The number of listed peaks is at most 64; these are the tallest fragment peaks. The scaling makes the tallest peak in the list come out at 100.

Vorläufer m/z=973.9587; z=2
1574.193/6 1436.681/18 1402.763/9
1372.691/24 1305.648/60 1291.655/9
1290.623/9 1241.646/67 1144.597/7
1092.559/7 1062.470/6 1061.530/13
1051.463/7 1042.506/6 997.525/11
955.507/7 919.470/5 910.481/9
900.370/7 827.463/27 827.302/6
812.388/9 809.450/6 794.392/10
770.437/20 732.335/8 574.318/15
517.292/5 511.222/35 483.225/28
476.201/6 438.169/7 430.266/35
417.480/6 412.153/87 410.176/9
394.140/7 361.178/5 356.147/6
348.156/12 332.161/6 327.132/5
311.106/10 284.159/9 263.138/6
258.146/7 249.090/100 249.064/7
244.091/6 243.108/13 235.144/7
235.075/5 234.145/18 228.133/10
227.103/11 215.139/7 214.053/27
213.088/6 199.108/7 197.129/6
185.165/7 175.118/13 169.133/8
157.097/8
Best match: TM[+15.9949]YVMPFSM[+15.9949]GPVGSPVSK (0.99)
Mods: oxidation on M2 and oxidation on M9
Theoretical neutral mass: 1945.8988 Da
Precursor mass error: +2.1 ppm
Backbone bonds with an ion: 11 of 17
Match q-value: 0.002
Neutral mass: 1945.903 Da
Fragment ions:
VG internal	157.097
PV-28 internal	169.133
PV internal	197.129
y2	234.145
SM[+15.9949] internal	235.075
YV-28 internal	235.144
b2	249.090
YV internal	263.138
SPV internal	284.159
M[+15.9949]Y internal	311.106
PFS internal	332.161
b3-64	348.156
b3-18	394.140
M[+15.9949]YV internal	410.176
b3	412.153
y4	430.266
a4	483.225
b4	511.222
y5	517.292
y6	574.318
y8	770.437
y9-18	809.450
y9	827.463
y11-64	997.525
y11	1061.530
y12-64	1144.597
y13-64	1241.646
y13	1305.648
y14-64	1372.691
y14	1436.681

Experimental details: Proteolysis was carried out with trypsin. The experiment used Orbitrap Fusion Lumos as its mass spectrometer.